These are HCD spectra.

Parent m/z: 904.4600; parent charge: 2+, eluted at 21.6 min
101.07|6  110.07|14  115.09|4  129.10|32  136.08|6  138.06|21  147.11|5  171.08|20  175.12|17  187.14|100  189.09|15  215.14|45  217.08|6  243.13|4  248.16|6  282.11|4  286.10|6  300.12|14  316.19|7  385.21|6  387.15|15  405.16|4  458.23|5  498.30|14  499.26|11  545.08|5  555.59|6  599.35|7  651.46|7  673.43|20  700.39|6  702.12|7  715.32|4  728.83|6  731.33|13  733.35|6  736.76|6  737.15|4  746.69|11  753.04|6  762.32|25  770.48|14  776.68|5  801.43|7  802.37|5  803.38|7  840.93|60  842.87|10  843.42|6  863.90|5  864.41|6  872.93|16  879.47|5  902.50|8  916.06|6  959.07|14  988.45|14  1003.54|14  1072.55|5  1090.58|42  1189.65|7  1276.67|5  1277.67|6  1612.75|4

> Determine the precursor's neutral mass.
Result 1806.905 Da; calc: (m/z − 1.00728) × 2.

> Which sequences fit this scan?
TITSESVSTTTTTHITK
How sure: probable, 90%
Could also be: none

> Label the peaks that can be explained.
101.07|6 [n/a]  110.07|14 [immonium H]  115.09|4 [n/a]  129.10|32 [y1-H2O]  136.08|6 [n/a]  138.06|21 [n/a]  147.11|5 [y1]  171.08|20 [n/a]  175.12|17 [n/a]  187.14|100 [a2]  189.09|15 [n/a]  215.14|45 [b2]  217.08|6 [n/a]  243.13|4 [n/a]  248.16|6 [y2]  282.11|4 [n/a]  286.10|6 [n/a]  300.12|14 [n/a]  316.19|7 [b3]  385.21|6 [b4-H2O]  387.15|15 [n/a]  405.16|4 [int. TSES]  458.23|5 [n/a]  498.30|14 [y4]  499.26|11 [n/a]  545.08|5 [n/a]  555.59|6 [n/a]  599.35|7 [y5]  651.46|7 [n/a]  673.43|20 [n/a]  700.39|6 [y6]  702.12|7 [n/a]  715.32|4 [n/a]  728.83|6 [n/a]  731.33|13 [n/a]  733.35|6 [n/a]  736.76|6 [n/a]  737.15|4 [n/a]  746.69|11 [n/a]  753.04|6 [n/a]  762.32|25 [n/a]  770.48|14 [n/a]  776.68|5 [n/a]  801.43|7 [n/a]  802.37|5 [n/a]  803.38|7 [n/a]  840.93|60 [n/a]  842.87|10 [n/a]  843.42|6 [n/a]  863.90|5 [n/a]  864.41|6 [n/a]  872.93|16 [n/a]  879.47|5 [n/a]  902.50|8 [y8]  916.06|6 [n/a]  959.07|14 [n/a]  988.45|14 [n/a]  1003.54|14 [y9]  1072.55|5 [y10-H2O]  1090.58|42 [y10]  1189.65|7 [y11]  1276.67|5 [y12]  1277.67|6 [y12 isotope]  1612.75|4 [n/a]

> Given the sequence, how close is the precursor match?
m/z calculated: 904.4678. Resulting error: -8.6 ppm.

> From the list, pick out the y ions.
y1, y2, y4, y5, y6, y8, y9, y10, y11 and y12.

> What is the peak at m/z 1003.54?
The peak at m/z 1003.54 is y9: the last 9 residues (TTTTTHITK), charge 1+.